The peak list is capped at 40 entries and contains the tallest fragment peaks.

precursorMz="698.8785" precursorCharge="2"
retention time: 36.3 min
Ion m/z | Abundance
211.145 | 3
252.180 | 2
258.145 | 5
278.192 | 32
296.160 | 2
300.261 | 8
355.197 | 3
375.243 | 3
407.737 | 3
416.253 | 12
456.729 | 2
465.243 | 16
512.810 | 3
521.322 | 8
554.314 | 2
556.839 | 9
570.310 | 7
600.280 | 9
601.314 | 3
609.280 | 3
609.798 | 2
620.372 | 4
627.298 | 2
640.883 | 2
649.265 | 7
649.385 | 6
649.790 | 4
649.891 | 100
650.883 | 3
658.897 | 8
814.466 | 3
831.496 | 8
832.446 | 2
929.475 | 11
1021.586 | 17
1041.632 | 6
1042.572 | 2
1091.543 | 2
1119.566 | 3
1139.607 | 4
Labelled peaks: 649.891 -> prec-H3PO4^2, 278.192 -> y_2, 1021.586 -> b_10-H3PO4, 465.243 -> y_7^2, 416.253 -> y_7-H3PO4^2, 929.475 -> y_7, 556.839 -> y_10-H3PO4^2, 521.322 -> y_9-H3PO4^2, 831.496 -> y_7-H3PO4, 570.310 -> y_9^2, 1041.632 -> y_9-H3PO4, 258.145 -> b_3, 1139.607 -> y_9, 211.145 -> internal PL, 1119.566 -> b_10, 355.197 -> b_4, 456.729 -> y_7-NH3^2
Peptide candidates:
1. SVAPLPPQR[+6.0201]S[+79.9663]PR[+6.0201] - 0.75

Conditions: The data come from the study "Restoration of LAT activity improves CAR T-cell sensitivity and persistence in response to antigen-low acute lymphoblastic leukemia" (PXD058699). Sample origin: Homo sapiens. The sample: strain: Jurkat (CD22BBz CAR clone) co-incubated with NALM6; material: cells; time: 15 min co-incubation; extract: phosphopeptides (TiO2 and Fe-NTA enrichment); fraction: high pH fraction 5. The protease used was trypsin. Acquired on Q Exactive HF-X with HCD.